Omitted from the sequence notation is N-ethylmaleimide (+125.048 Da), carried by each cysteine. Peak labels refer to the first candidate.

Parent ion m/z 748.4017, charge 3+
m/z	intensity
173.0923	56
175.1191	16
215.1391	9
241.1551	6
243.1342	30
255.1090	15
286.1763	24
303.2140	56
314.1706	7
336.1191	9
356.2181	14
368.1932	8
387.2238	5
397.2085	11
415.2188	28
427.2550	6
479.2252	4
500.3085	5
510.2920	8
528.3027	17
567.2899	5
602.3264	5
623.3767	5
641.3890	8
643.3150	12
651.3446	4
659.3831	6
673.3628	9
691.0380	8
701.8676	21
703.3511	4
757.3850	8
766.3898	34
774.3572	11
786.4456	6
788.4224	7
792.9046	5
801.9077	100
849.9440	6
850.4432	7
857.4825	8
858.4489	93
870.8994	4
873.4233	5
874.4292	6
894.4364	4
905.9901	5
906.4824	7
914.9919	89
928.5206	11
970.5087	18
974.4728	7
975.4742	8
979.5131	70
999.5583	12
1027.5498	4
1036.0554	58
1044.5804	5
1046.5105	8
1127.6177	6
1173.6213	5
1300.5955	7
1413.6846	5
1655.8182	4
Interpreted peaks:
175.1191,y1
303.2140,y2
659.3831,y5
788.4224,y6
1044.5804,y8
1173.6213,y9
651.3446,y10++
701.8676,y11++
766.3898,y12++
801.9077,y13++
858.4489,y14++
914.9919,y15++
979.5131,y16++
1036.0554,y17++
691.0380,y17+++
173.0923,b2
286.1763,b3
415.2188,b4
528.3027,b5
641.3890,b6
792.9046,b14++
1027.5498,y8-NH3
757.3850,y12-H2O++
849.9440,y14-NH3++
905.9901,y15-H2O++
906.4824,y15-NH3++
970.5087,y16-H2O++
397.2085,b4-H2O
510.2920,b5-H2O
623.3767,b6-H2O
387.2238,a4
500.3085,a5
215.1391,internal LE-CO
243.1342,internal LE
314.1706,internal ALE
356.2181,internal LEL
427.2550,internal ALEL
850.4432,y14-NH3++ M+1
Match: TALELLAETQEQKEQLDKR (prob. 99%)
Modified residues: none; Formula: C95H163N27O35; Matched intensity: 82%; Backbone bonds with an ion: 14 of 18; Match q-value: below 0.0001; Source protein: Golgi microtubule-associated protein, isoform D (Gmap, A0A4D6K5M0); Protein's organism: Drosophila melanogaster; Observed mass: 2242.183 Da; Order taken from the database: T1-A2, Q12-K13, Q15-D17
Another precursor seems to contribute: GDYLATVMPEGANR, 2+, precursor 747.36. Ions: b3 336.1191, y6 643.3150, y7 774.3572, y8 873.4233, y9 974.4728

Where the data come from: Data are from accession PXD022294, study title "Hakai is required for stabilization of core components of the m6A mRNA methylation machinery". Biological source: Drosophila melanogaster. The study asks how the E3 ubiquitin ligase Hakai contributes to the m6A mRNA methyltransferase complex in Drosophila S2R+ cells. Proteome analyses compared Hakai-depleted cells with lacZ dsRNA control cells using SILAC forward and reverse label swaps, and label-free proteomes were acquired for control knockdowns. Experimental condition: strain: S2R+; material: cells; genotype: control knockdown (lacZ dsRNA). Digestion of the proteins employed trypsin. Instrument = Q Exactive Plus; fragmentation = HCD.